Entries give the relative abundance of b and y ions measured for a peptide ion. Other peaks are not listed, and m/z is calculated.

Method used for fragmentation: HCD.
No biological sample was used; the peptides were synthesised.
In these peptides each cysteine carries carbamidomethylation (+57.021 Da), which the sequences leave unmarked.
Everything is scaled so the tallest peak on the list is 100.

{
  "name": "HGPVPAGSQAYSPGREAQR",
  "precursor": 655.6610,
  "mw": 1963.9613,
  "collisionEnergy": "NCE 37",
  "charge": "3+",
  "masses": [175.1190,195.0876,374.2146,391.2088,503.2572,567.7861,675.3315,703.8422,739.3608,787.8871,813.4326,837.4213,885.9478,914.4584,1134.5651,1574.7670,1673.8354],
  "heights": [20,59,7,17,4,5,5,16,17,100,4,8,37,47,3,4,4],
  "ion": ["y1","b2","y3","b4","y4","y10^2","y12^2","y13^2","y14^2","y15^2","y7","y16^2","y17^2","y18^2","y10","y15","y16"]
}

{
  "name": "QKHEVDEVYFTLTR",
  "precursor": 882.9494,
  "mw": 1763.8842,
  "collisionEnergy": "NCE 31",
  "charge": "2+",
  "masses": [175.1190,257.1608,276.1666,389.2507,394.2197,490.2984,523.2623,622.3307,637.3668,737.3577,754.8726,800.4301,818.9201,899.4985,965.4687,1028.5411,1128.5320,1143.5681,1242.6365,1371.6791,1508.7380],
  "heights": [13,10,6,6,8,10,7,5,14,9,100,27,10,18,3,34,1,55,59,52,42],
  "ion": ["y1","b2","y2","y3","b3","y4","b4","b5","y5","b6","y12^2","y6","y13^2","y7","b8","y8","b9","y9","y10","y11","y12"]
}

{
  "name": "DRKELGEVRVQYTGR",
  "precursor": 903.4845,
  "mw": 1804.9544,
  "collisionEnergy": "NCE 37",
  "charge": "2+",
  "masses": [175.1190,232.1404,272.1353,333.1881,400.2303,489.7776,496.2514,529.2729,542.2989,624.3100,639.3517,699.3784,723.3784,767.9205,816.4286,828.4210,845.9710,978.5479],
  "heights": [52,9,23,9,14,9,11,30,7,9,20,7,20,80,75,36,100,11],
  "ion": ["y1","y2","b2","y3","b3","y8^2","y4","b4","b9^2","y5","y11^2","b6","y6","y13^2","b14^2","b7","y14^2","y8"]
}

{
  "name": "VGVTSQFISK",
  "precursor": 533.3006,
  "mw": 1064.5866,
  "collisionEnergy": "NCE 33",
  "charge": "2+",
  "masses": [147.1128,157.0972,234.1448,256.1656,347.2289,357.2133,494.2973,622.3559,709.3879,810.4356,909.5040,966.5255],
  "heights": [36,31,27,10,15,6,17,13,45,100,19,71],
  "ion": ["y1","b2","y2","b3","y3","b4","y4","y5","y6","y7","y8","y9"]
}

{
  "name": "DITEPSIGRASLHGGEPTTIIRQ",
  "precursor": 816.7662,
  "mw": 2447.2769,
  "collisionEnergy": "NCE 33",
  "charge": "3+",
  "masses": [147.0764,229.1183,303.1775,330.1660,414.7505,416.2616,529.3456,604.8228,630.3933,717.8704,731.4410,746.3812,810.9025,828.4938,846.9606,903.5027,947.0187,957.5364,995.5450,1014.5579,1060.0664,1071.5793,1110.5902,1208.6382,1240.6532,1479.7914],
  "heights": [28,32,3,13,3,3,3,8,3,2,2,2,4,33,8,4,10,4,100,6,15,20,23,3,4,2],
  "ion": ["y1","b2","y2","b3","y7^2","y3","y4","y11^2","y5","b14^2","y6","b15^2","b16^2","y7","y16^2","y17^2","y18^2","y8","y19^2","y9","y20^2","y10","y21^2","y11","b12","y14"]
}

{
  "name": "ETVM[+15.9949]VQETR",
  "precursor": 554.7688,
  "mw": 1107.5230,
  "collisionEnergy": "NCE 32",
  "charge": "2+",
  "masses": [175.1190,231.0975,276.1666,330.1660,390.1895,405.2092,439.7237,477.2014,490.2475,533.2678,632.3362,779.3716,878.4400,979.4877],
  "heights": [11,14,41,5,16,36,14,5,1,95,100,58,17,1],
  "ion": ["y1","b2","y2","b3","y6^2","y3","y7^2","b4","y8^2","y4","y5","y6","y7","y8"]
}

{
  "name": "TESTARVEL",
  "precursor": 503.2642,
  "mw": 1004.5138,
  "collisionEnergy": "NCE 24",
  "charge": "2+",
  "masses": [132.1019,231.0975,261.1445,318.1296,360.2129,388.2191,437.7169,452.7404,516.3140,587.3511,646.3155,688.3988,745.3839,775.4308,874.4265,904.4734],
  "heights": [5,52,1,5,1,2,10,1,3,7,3,12,6,100,7,2],
  "ion": ["y1","b2","y2","b3","y3","y7^2","b8^2","y8^2","y4","y5","b6","y6","b7","y7","b8","y8"]
}

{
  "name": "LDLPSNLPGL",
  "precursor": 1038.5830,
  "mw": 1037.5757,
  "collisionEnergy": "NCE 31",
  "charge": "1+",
  "masses": [229.1183,286.1761,342.2024,399.2602,439.2551,526.2871,640.3301,697.3879,753.4141,810.4720],
  "heights": [4,52,12,15,4,3,100,24,76,6],
  "ion": ["b2","y3","b3","y4","b4","b5","b6","y7","b7","y8"]
}

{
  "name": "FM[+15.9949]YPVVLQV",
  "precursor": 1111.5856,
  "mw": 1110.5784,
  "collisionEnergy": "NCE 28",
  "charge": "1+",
  "masses": [246.1448,295.1111,359.2289,458.1744,458.2973,555.2272,654.2956,654.4185,753.3640,817.4818,866.4481,994.5067],
  "heights": [10,67,12,81,6,11,63,88,100,46,68,25],
  "ion": ["y2","b2","y3","b3","y4","b4","b5","y6","b6","y7","b7","b8"]
}

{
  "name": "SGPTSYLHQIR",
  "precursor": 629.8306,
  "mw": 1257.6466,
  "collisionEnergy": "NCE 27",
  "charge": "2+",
  "masses": [175.1190,242.1135,288.2030,343.1612,416.2616,430.1932,458.7536,509.2774,553.3205,557.8038,586.3146,593.2566,666.4045,706.3406,829.4679,843.3995,916.4999,971.4581,1017.5476,1084.5422,1114.6003],
  "heights": [13,4,9,6,19,4,7,4,46,100,30,4,35,5,38,9,40,7,17,8,3],
  "ion": ["y1","b3","y2","b4","y3","b5","y7^2","y8^2","y4","y9^2","y10^2","b6","y5","b7","y6","b8","y7","b9","y8","b10","y9"]
}